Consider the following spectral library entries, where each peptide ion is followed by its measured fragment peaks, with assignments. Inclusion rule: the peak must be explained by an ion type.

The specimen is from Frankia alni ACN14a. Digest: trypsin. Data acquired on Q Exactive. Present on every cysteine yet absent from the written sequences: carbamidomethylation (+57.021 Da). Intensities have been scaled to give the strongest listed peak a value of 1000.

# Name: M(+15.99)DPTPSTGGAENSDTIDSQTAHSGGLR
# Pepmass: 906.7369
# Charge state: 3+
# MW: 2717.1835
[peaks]
199.072   79 = b2-CH4SO
199.107   189 = int PT
245.059   48 = b2-H2O
263.069   380 = b2
296.124   57 = b3-CH4SO
342.112   30 = b3-H2O
360.120   118 = b3
397.171   77 = b4-CH4SO
402.247   96 = y4
433.178   26 = a4
443.160   118 = b4-H2O
461.169   199 = b4
489.278   215 = y5
507.259   74 = y10 2+
626.336   231 = y6
671.841   46 = y13 2+
697.380   122 = y7
772.866   51 = y15 2+
787.030   49 = y24 3+
798.422   182 = y8
819.379   54 = y25 3+
829.886   57 = y16 2+
885.399   48 = y17-H2O 2+
926.479   64 = y9
958.435   82 = y19 2+
978.451   30 = y20-NH3 2+
986.953   224 = y20 2+
1013.514   303 = y10
1028.463   31 = y21-H2O 2+
1028.967   77 = y21-NH3 2+
1037.478   176 = y21 2+
1071.987   25 = y22-H2O 2+
1080.982   124 = y22 2+
1120.523   112 = y23-H2O 2+
1121.011   218 = y23-NH3 2+
1128.544   330 = y11
1129.526   1000 = y23 2+
1180.048   29 = y24 2+
1180.540   77 = y24 2+ 13C
1220.059   49 = y25-NH3 2+
1228.566   141 = y25 2+
1241.620   89 = y12
1342.671   101 = y13
1457.696   60 = y14
1544.728   72 = y15
1658.763   66 = y16
How sure: confident

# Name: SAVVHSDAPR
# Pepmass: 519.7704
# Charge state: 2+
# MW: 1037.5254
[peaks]
72.082   599 = imm. V
110.072   406 = imm. H
112.087   42 = imm. R-NH3
131.082   206 = a2
159.077   440 = b2
175.119   283 = y1
225.099   56 = int HS
237.135   164 = int VH
255.145   103 = y2-NH3
258.145   926 = b3
272.171   92 = y2
329.220   65 = a4
332.661   260 = y6-H2O 2+
336.206   42 = int VVH
340.126   64 = int HSD
341.667   960 = y6 2+
343.209   655 = y3
357.213   49 = b4
382.195   103 = y7-H2O 2+
391.201   298 = y7 2+
411.162   46 = int HSDA
440.737   154 = y8 2+
458.235   135 = y4
466.279   51 = a5
476.256   77 = y9 2+
494.273   62 = b5
545.268   763 = y5
664.318   74 = y6-H2O
682.327   1000 = y6
696.333   22 = b7
781.394   494 = y7
880.457   105 = y8
How sure: confident

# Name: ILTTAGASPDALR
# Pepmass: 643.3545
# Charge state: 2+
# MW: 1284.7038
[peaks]
112.087   86 = imm. R-NH3
145.097   70 = int TA-CO
155.082   123 = int TA-H2O
173.092   91 = int TA
175.120   1000 = y1
185.092   187 = int SP
185.129   89 = int AL
187.145   91 = int LT-CO
197.129   73 = int LT-H2O
199.181   609 = a2
203.103   71 = int TT
215.139   120 = int LT
227.175   429 = b2
256.130   123 = int ASP
284.125   128 = int PDA
328.224   70 = b3
359.240   197 = y3
571.321   225 = y5
634.361   68 = p-H2O 2+
658.353   281 = y6
729.387   178 = y7
786.410   946 = y8
857.448   535 = y9
958.496   354 = y10
1059.541   495 = y11
How sure: fairly confident

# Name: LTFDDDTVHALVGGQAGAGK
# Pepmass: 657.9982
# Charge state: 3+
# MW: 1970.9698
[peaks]
147.113   117 = y1
186.124   99 = y2-H2O
187.109   142 = y2-NH3
187.144   1000 = a2
197.129   532 = b2-H2O
204.135   342 = y2
209.102   105 = int HA
215.139   590 = b2
221.129   432 = int TF-CO
249.124   133 = int TF
275.170   161 = y3
332.193   352 = y4
403.231   275 = y5
493.158   95 = int FDDD
531.290   104 = y6
533.292   334 = y12 2+
588.317   159 = y7
633.347   87 = y14 2+
645.332   816 = y8
690.864   116 = y15 2+
744.402   494 = y9
748.379   235 = y16 2+
805.893   439 = y17 2+
857.487   553 = y10
879.426   662 = y18 2+
928.524   639 = y11
929.956   316 = y19 2+
1065.581   672 = y12
1115.505   96 = b10
1164.644   93 = y13
How sure: confident

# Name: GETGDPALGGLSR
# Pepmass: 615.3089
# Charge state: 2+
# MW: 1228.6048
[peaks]
86.097   101 = imm. L/I
141.102   42 = int PA-CO
157.133   38 = int AL-CO
159.077   197 = a2
169.097   107 = int PA
175.119   137 = y1
185.130   29 = int AL
187.071   268 = b2
213.088   32 = int DP
256.092   36 = int TGD-H2O
262.150   35 = y2
270.109   38 = b3-H2O
274.103   291 = int TGD
282.181   25 = int PAL
288.119   75 = b3
327.131   34 = b4-H2O
385.729   250 = y8 2+
432.255   44 = y4
442.154   98 = b5-H2O
460.166   38 = b5
489.278   307 = y5
602.362   172 = y6
673.399   108 = y7
753.430   31 = y8-NH3
770.452   1000 = y8
885.480   65 = y9
942.501   120 = y10
1043.548   79 = y11
How sure: confident

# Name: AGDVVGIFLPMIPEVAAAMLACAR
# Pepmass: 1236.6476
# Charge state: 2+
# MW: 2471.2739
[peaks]
175.119   32 = y1
229.100   32 = int PM
244.093   59 = b3
256.165   22 = int VVG
261.160   20 = int IF
270.181   24 = int VGI
315.167   59 = a4
318.181   62 = int GIF
342.183   29 = int LPM
343.160   84 = b4
371.193   32 = int GDVV
397.208   27 = int PEVA
414.234   27 = a5
417.253   23 = int VGIF
431.265   26 = int GIFL
442.230   53 = b5
468.246   20 = int PEVAA
477.224   19 = y4
481.239   24 = b6-H2O
499.251   77 = b6
584.340   48 = a7
590.308   23 = y5
594.326   27 = b7-H2O
612.336   88 = b7
731.410   41 = a8
741.394   46 = b8-H2O
759.405   121 = b8
792.385   21 = y7
854.472   33 = b9-H2O
863.424   22 = y8
872.490   49 = b9
934.460   31 = y9
1033.526   40 = y10
1259.625   413 = y12
1372.710   49 = y13
1503.756   32 = y14
1583.784   19 = y15-NH3
1600.803   1000 = y15
1713.888   157 = y16
1860.969   215 = y17
2031.056   47 = y19
How sure: confident